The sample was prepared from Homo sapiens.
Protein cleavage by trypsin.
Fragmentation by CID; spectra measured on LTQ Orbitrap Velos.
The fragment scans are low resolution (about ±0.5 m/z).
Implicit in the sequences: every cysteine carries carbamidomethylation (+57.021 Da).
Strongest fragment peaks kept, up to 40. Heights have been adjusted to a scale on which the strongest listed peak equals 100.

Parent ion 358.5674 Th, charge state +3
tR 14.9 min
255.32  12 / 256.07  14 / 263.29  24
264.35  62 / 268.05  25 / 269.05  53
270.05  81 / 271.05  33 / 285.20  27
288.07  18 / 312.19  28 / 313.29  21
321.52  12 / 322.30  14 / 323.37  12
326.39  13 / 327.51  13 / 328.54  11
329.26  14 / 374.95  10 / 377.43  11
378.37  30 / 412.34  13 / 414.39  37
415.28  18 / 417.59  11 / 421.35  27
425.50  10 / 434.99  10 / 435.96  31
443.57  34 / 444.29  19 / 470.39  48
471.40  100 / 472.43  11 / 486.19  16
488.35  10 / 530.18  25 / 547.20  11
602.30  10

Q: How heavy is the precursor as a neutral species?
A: 1072.680 Da, obtained as 3 × (m/z − 1.00728).

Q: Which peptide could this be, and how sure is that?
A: K[Label:2H(4)]ADIDLTK[Label:2H(4)]R[Label:13C(6)], 99%

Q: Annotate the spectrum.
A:
y4^2+: 264.35
y6^2+: 378.37
y3: 414.39
y7^2+: 435.96
y8^2+: 471.40
b5: 547.20

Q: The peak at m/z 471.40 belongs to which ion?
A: What appears at m/z 471.40 is y8^2+, namely the last 8 residues (ADIDLTKR), charge 2+.

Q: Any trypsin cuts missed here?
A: The peptide contains none.